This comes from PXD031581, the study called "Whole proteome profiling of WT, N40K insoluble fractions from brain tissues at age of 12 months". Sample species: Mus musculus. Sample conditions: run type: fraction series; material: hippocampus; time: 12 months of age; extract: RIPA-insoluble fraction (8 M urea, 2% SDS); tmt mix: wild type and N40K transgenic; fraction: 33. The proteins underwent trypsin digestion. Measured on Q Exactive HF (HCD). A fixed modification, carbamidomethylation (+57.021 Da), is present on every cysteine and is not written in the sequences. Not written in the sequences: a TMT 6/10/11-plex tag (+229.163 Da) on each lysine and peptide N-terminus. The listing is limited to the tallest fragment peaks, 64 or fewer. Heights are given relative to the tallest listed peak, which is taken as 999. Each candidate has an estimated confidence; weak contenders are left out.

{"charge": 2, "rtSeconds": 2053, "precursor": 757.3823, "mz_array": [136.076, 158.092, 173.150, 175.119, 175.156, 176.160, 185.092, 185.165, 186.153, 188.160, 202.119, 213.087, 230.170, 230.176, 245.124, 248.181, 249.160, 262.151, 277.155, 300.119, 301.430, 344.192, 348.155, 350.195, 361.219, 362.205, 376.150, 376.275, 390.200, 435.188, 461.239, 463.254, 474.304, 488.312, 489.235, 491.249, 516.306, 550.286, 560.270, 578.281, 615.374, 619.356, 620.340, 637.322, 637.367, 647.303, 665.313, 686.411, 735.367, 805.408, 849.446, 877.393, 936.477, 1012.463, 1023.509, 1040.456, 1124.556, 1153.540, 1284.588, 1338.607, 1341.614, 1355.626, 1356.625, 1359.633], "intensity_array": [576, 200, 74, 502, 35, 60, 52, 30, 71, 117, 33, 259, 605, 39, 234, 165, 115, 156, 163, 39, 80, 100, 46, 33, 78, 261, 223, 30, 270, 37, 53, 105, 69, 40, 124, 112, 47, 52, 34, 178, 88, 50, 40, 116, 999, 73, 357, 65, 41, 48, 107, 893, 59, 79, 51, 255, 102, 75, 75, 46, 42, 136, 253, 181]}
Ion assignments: 175.119: y(1) +R; 262.151: y(2) +S; 361.219: y(3) +V; 474.304: y(4) +L; 637.367: y(5) +Y; 849.446: y(7) +PD; 936.477: y(8) +S; 1023.509: y(9) +S; 1124.556: y(10) +T; 390.200: b(1) +C; 491.249: b(2) +T; 578.281: b(3) +S; 665.313: b(4) +S; 877.393: b(6) +PD; 1040.456: b(7) +Y; 1153.540: b(8) +L; 158.092: y(1)-NH3; 245.124: y(2)-NH3; 344.192: y(3)-NH3; 619.356: y(5)-H2O; 620.340: y(5)-NH3; 735.367: y(6)-NH3; 560.270: b(3)-H2O; 647.303: b(4)-H2O; 362.205: a(1); 463.254: a(2); 550.286: a(3); 637.322: a(4); 1012.463: a(7); 185.092: SP internal; 213.087: PD internal; 249.160: YL-CO internal; 277.155: YL internal; 300.119: SPD internal; 376.150: PDY internal; 489.235: PDYL internal; 136.076: Imm-Y; 230.170: tag ion
First choice: CTSSPDYLVSR - confident
Matched intensity: 80%
Neutral mass: 1512.750 Da